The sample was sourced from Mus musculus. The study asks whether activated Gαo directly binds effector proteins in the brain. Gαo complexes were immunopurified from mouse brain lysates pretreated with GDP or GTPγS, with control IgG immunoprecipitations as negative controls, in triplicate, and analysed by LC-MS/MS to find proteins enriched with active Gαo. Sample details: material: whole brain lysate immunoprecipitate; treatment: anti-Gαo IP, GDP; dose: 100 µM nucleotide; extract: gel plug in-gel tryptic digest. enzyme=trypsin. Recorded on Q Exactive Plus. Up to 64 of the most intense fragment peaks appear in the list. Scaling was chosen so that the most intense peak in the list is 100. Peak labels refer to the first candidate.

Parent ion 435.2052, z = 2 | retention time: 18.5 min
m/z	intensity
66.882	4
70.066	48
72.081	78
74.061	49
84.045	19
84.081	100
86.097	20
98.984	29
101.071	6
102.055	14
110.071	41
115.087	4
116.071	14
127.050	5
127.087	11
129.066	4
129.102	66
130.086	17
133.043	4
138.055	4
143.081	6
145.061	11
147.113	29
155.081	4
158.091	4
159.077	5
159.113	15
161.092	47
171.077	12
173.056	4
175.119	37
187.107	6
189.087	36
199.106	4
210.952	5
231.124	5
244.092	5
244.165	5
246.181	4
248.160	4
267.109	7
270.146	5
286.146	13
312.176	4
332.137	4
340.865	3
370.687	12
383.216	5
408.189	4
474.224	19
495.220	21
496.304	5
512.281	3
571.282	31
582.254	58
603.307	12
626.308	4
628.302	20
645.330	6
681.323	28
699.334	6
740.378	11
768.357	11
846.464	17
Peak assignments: 147.113 [y1 +K]; 248.160 [y2 +T]; 408.189 [y3 +C[Carbamidomethyl]]; 495.220 [y4 +S]; 582.254 [y5 +S]; 681.323 [y6 +V]; 768.357 [y7 +S]; 189.087 [b2 +TS]; 129.102 [y1-H2O]; 130.086 [y1-NH3]; 171.077 [b2-H2O]; 270.146 [b3-H2O]; 74.061 [a1]; 161.092 [a2]; 72.081 [imm(V)]; 84.081 [imm(K-NH3)]; 133.043 [imm(C(cam))]
First choice: TSVSSC[Carbamidomethyl]TK (confident)
Cleavages seen: 7 of 7 | Observed mass: 868.396 Da